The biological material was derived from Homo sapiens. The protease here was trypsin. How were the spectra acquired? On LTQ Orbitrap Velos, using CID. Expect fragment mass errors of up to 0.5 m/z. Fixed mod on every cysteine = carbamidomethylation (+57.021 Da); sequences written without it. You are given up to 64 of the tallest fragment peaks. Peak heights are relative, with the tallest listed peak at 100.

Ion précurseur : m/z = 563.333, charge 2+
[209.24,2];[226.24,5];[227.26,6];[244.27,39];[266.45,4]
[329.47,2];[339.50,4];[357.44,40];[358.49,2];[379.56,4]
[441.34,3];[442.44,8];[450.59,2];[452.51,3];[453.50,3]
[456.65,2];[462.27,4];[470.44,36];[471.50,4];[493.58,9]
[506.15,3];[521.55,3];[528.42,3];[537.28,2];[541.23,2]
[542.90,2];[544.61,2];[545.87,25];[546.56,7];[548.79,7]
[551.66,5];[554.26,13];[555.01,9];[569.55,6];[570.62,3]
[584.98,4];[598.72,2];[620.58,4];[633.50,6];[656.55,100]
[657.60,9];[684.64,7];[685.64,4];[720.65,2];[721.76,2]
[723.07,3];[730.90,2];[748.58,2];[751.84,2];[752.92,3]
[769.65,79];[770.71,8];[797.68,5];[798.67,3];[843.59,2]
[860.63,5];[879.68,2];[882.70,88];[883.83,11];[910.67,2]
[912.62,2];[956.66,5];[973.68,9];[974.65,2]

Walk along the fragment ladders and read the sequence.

Precursor neutral mass is 1124.651 Da (m/z 563.333, charge state 2+).

y series from the C-terminal end, starting value H2O + H+ (19.018):
y2 266.45: +247.43 = a gap consistent with C(+57.02) + S
y3 379.56: +113.11 = L/I
y4 493.58: +114.02 = N
y5 656.55: +162.97 = Y
y6 769.65: +113.10 = L/I
y7 882.70: +113.05 = L/I
Intact peptide (MH+) less the final y ion: 242.96 = a gap consistent with D + K/Q, or E + N, or G + W, or R + S

Starting from a proton (1.007), the b series reads from the N-terminus:
b2 244.27: +243.26 = a gap consistent with D + K/Q, or E + N, or G + W, or R + S
b3 357.44: +113.17 = L/I
b4 470.44: +113.00 = L/I
b5 633.50: +163.06 = Y
b7 860.63: +227.13 = a gap consistent with A + R, or K/Q + V, or L/I + N
b8 973.68: +113.05 = L/I
Subtracting water and the last b ion from MH+: 133.97 = a gap (residues unknown)

Combined: [243.26]LLYNLL[133.97]. These steps give only the mass of each gap. Leu and Ile weigh the same, so both are written L.

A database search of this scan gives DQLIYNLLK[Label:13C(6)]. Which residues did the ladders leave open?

243.26 Da is DQ, whose residues add up to 243.086.
133.97 Da is K[Label:13C(6)], whose residues add up to 134.115.
Peptide mass: 1124.654 Da (calculated).

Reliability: high, 99%
Peak annotations:
656.55 → y5
882.70 → y7
769.65 → y6
357.44 → b3
244.27 → b2
470.44 → b4
554.26 → parent-H2O++
883.83 → y7 13C
973.68 → b8
657.60 → y5 13C
493.58 → y4
770.71 → y6 13C
227.26 → b2-NH3
633.50 → b5
226.24 → b2-H2O
860.63 → b7
956.66 → b8-NH3
471.50 → b4 13C
379.56 → y3
266.45 → y2
358.49 → b3 13C
974.65 → b8 13C
843.59 → b7-NH3